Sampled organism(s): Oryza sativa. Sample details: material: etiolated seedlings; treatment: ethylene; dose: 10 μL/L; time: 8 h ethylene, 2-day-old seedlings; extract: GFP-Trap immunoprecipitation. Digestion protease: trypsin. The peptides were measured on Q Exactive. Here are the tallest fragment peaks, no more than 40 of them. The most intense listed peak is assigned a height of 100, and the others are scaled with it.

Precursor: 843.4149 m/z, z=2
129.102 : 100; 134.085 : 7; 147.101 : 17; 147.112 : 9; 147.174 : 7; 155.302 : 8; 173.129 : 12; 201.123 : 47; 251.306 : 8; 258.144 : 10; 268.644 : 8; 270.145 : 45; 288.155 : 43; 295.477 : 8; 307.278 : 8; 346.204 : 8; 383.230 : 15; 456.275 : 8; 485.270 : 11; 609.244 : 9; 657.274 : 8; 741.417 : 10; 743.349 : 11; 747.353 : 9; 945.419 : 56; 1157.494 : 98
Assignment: SLSLKPDPEDEEAQK
How sure: 90%
Could also be: n/a
PTMs: none; Error: -0.2 ppm; Backbone bonds with an ion: 6 of 14; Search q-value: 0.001; Order not shown by the fragments: S1-L2, L4-K5, P6-D7, P8-E12, A13-Q14
Matched peaks:
129.102	y1-H2O
1157.494	y10
945.419	y8
201.123	b2
270.145	b3-H2O
288.155	b3
383.230	b4-H2O
173.129	a2
743.349	y13^2
741.417	b7
258.144	y2-NH3
147.112	y1
346.204	y3